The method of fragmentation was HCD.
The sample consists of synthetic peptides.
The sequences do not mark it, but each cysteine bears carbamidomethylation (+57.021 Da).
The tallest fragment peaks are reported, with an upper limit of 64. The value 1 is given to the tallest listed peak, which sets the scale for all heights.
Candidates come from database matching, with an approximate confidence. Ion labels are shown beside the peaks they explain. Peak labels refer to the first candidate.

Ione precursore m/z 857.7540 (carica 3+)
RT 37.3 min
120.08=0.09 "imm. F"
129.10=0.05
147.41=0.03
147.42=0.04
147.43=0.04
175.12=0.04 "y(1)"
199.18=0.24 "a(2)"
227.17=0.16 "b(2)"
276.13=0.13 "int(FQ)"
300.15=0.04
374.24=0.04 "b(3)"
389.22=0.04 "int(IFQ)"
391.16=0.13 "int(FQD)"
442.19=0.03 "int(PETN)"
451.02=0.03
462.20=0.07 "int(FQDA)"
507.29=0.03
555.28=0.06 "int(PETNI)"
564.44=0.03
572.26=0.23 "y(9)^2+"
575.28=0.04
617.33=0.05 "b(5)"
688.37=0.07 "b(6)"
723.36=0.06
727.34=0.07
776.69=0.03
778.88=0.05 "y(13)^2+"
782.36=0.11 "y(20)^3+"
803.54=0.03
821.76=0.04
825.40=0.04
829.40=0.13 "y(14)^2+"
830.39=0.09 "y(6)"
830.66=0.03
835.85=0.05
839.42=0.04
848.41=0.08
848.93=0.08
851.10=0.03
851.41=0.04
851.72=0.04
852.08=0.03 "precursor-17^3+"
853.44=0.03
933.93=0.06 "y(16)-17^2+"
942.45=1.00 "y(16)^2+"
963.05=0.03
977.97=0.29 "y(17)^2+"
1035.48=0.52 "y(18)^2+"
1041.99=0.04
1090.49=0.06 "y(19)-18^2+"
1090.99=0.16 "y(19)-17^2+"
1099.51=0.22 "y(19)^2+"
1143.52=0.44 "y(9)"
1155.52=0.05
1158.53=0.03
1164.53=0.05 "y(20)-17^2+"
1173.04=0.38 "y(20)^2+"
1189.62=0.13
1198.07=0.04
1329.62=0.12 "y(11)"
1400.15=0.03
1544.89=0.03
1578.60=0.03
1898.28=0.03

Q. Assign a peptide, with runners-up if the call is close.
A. LIFQDAPETNISVPTDTHECKR (prob. 0.99)